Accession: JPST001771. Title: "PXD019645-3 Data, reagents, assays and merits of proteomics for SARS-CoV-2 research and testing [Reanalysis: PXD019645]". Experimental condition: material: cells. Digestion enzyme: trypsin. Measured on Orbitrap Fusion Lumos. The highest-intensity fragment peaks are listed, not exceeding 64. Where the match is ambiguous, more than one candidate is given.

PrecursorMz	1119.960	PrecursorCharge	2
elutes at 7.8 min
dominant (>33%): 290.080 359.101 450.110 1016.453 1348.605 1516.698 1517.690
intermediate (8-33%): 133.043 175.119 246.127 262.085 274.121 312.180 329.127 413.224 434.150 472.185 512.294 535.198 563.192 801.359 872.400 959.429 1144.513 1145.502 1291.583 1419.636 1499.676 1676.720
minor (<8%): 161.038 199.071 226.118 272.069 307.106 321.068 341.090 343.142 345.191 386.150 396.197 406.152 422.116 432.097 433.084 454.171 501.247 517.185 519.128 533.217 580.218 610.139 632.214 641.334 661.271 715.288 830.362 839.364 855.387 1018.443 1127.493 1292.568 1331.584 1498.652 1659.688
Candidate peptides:
  C(+57.02)EC(+57.02)IC(+57.02)PAGFQGSAC(+57.02)EVTHR | 0.99
PTMs: carbamidomethylation on C1, carbamidomethylation on C3, carbamidomethylation on C5 and carbamidomethylation on C14; Calculated mass: 2237.9075 Da; Explained intensity: 82%
Interpreted peaks: a1 at 133.04 | y1 at 175.12 | int(PAG) at 226.12 | int(C(+57.02)I-CO) at 246.13 | a2 at 262.09 | b2-H2O at 272.07 | int(C(+57.02)I) at 274.12 | b2 at 290.08 | y2 at 312.18 | int(C(+57.02)PA) at 329.13 | int(C(+57.02)PAG) at 386.15 | y3-NH3 at 396.20 | y3 at 413.22 | a3 at 422.12 | b3-H2O at 432.10 | int(C(+57.02)IC(+57.02)) at 434.15 | b3 at 450.11 | int(PAGFQ) at 501.25 | y4 at 512.29 | a4 at 535.20 | b4 at 563.19 | y5 at 641.33 | y6 at 801.36 | y7 at 872.40 | y8 at 959.43 | y9 at 1016.45 | y10-NH3 at 1127.49 | y10 at 1144.51 | y11 at 1291.58 | y12-NH3 at 1331.58 | y12 at 1348.61 | y13 at 1419.64 | y14-NH3 at 1499.68 | y14 at 1516.70 | y14 13C at 1517.69 | y15-NH3 at 1659.69 | y15 at 1676.72